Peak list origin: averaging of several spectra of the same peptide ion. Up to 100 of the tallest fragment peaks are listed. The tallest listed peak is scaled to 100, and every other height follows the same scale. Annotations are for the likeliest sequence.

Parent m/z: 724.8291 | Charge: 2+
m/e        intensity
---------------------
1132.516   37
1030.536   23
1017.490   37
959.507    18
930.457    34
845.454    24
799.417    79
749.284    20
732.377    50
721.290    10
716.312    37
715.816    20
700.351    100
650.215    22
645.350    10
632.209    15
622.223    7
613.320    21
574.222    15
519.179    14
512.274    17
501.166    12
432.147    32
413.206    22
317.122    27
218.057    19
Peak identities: 218.057 = b2, 317.122 = b3, 413.206 = y4, 432.147 = b4, 501.166 = b5-H2O, 512.274 = y5, 519.179 = b5, 613.320 = y6, 622.223 = a6, 632.209 = b6-H2O, 650.215 = b6, 700.351 = y7, 715.816 = parent-H2O²⁺, 716.312 = parent-NH3²⁺, 721.290 = a7, 749.284 = b7, 799.417 = y8, 930.457 = y9, 1017.490 = y10, 1132.516 = y11
ID: C(+57.02)GVDSMVSTVSAVH [0.99]
Elemental formula: C58H97N17O22S2; Monoisotopic mass: 1447.6436 Da; Share of listed intensity explained: 81%; Backbone bonds with an ion: 9 of 13; Source protein: Cysteine proteinase 1 (CCP1, Q10716); Protein positions: 354-367; Order taken from the database: C1-G2, S11-H14

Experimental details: Source species: Zea mays. The spectra were recorded with CID fragmentation.